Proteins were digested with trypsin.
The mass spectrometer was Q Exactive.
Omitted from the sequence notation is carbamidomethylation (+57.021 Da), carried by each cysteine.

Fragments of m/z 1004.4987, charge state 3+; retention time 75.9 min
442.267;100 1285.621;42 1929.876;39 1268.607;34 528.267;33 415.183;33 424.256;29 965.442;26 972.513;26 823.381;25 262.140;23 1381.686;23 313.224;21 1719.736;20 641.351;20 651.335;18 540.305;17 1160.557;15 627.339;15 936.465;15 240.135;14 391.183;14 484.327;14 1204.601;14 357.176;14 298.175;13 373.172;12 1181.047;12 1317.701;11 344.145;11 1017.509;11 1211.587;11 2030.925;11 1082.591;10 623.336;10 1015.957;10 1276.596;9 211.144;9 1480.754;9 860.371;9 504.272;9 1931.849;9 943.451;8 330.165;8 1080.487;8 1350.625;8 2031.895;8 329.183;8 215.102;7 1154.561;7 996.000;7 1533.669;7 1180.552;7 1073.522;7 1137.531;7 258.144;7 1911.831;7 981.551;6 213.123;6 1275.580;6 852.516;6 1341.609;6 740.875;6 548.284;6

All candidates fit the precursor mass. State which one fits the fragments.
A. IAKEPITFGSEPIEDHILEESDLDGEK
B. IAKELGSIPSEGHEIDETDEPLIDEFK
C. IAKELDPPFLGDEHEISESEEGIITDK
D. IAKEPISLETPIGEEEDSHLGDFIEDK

The answer is D. A count of matched b and y ions gives 4 for A, 4 for B, 5 for C and 23 for D.

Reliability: high, 99%
Peaks accounted for: 211.144 -> int PI; 213.123 -> b4-NH3++; 240.135 -> int KE-H2O; 258.144 -> int KE; 262.140 -> y2; 298.175 -> int PIS; 313.224 -> b3; 329.183 -> int AKE; 330.165 -> int SLE; 373.172 -> y3-H2O; 391.183 -> y3; 424.256 -> b4-H2O; 442.267 -> b4; 504.272 -> y4; 528.267 -> y9-H2O++; 540.305 -> int PISLE; 641.351 -> int PISLET; 651.335 -> y5; 823.381 -> y7; 852.516 -> b8; 860.371 -> y15++; 936.465 -> y8; 965.442 -> y17++; 981.551 -> b9; 1015.957 -> y18++; 1073.522 -> y9; 1080.487 -> y19++; 1160.557 -> y10; 1180.552 -> y21++; 1181.047 -> y21++ iso1; 1275.580 -> y11; 1276.596 -> y23-H2O++; 1285.621 -> y23++; 1341.609 -> y24-NH3++; 1533.669 -> y13; 1719.736 -> y15; 1929.876 -> y17; 2030.925 -> y18
Looks chimeric with: DVEALVLGGHGDDM(ox)VPLVR [z=2] - 215.102 -> b2; 344.145 -> b3; 415.183 -> b4; 484.327 -> y4; 627.339 -> b6; 1017.509 -> y9; 1154.561 -> y10; 1211.587 -> y11; 1268.607 -> y12; 1381.686 -> y13; 1480.754 -> y14